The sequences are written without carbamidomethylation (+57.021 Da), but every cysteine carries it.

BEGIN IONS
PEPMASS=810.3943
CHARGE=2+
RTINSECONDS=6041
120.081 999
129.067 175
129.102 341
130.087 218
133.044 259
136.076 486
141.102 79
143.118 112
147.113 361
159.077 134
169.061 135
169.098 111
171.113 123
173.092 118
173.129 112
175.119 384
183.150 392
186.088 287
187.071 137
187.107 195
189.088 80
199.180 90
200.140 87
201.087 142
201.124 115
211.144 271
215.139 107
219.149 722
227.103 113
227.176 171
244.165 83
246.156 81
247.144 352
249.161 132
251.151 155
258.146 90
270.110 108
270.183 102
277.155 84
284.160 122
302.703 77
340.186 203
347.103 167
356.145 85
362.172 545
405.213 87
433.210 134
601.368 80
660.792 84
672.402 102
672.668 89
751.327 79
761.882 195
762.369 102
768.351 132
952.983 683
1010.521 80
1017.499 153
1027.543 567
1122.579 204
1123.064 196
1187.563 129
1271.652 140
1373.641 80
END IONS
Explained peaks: 147.11 y(1) +K | 601.37 y(5) | 672.40 y(6) +A | 1027.54 y(9) +PEE | 1187.56 y(10) +C | 1373.64 y(12) +DA | 247.14 b(2) +FV | 362.17 b(3) +D | 433.21 b(4) +A | 129.10 y(1)-H2O | 130.09 y(1)-NH3 | 1010.52 y(9)-NH3 | 219.15 a(2) | 405.21 a(4) | 347.10 int. DAC | 356.15 int. PEE | 120.08 immonium F | 133.04 immonium C(cam)
Rank 1: FVDACPEEANNLIK
ID confidence: 0.99
Alternatives: none in contention
Molecular formula: C70H110N18O24S
Calculated monoisotopic mass: 1618.7661 Da
Precursor error: +4.9 ppm
Bond coverage: 7 of 13
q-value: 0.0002
Neutral mass: 1618.774 Da
Residues the ladder does not order: F1-V2, P6-E8, N10-I13

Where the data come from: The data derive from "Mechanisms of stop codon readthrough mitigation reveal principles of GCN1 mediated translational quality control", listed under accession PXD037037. The study covers Caenorhabditis elegans and Homo sapiens. The peptides result from digestion with trypsin. Note that the data were acquired on Q Exactive HF with HCD fragmentation.